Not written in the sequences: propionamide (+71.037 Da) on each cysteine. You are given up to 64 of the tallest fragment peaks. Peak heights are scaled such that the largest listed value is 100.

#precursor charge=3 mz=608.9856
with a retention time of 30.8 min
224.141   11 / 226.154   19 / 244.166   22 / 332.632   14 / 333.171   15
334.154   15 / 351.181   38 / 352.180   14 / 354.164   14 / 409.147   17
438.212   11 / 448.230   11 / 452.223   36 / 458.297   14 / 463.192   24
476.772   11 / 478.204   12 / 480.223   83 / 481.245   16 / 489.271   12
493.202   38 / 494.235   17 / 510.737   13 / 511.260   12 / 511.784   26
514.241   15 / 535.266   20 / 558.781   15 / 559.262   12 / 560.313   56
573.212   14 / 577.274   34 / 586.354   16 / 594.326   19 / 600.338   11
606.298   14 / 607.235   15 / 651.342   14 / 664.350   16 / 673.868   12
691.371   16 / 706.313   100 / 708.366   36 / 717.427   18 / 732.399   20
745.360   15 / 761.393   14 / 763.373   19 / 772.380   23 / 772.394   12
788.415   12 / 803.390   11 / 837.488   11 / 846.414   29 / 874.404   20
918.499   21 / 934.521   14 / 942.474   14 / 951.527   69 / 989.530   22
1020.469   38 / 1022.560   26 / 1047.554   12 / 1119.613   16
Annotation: 226.154 y2-18, 244.166 y2, 333.171 b3-18, 334.154 b3-17, 351.181 b3, 452.223 a4, 458.297 y4, 463.192 b4-17, 478.204 internal-NHEP, 480.223 b4, 493.202 internal-HEPE, 511.784 y12^2, 559.262 b5-18, 560.313 y13^2, 577.274 b5, 586.354 y6, 664.350 y15-18^2, 706.313 b6, 837.488 y9, 846.414 a8, 874.404 b8, 951.527 y11, 1022.560 y12, 1119.613 y13
Candidates:
1. VNHEPEPAGGAT[-18.0106]PGATLPK	0.85
PTMs: dehydration on T12
Calculated monoisotopic mass: 1823.9166 Da
Backbone bonds with an ion: 10 of 18
Organism: Homo sapiens
Neutral mass: 1823.935 Da

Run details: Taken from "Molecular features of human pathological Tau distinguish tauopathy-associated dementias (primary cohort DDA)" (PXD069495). Derived from Homo sapiens. Sample details: material: cerebral cortex; clinical group: Alzheimer disease; extract: sarkosyl-insoluble fraction. The digestion used trypsin. What were the spectra measured on? timsTOF Pro.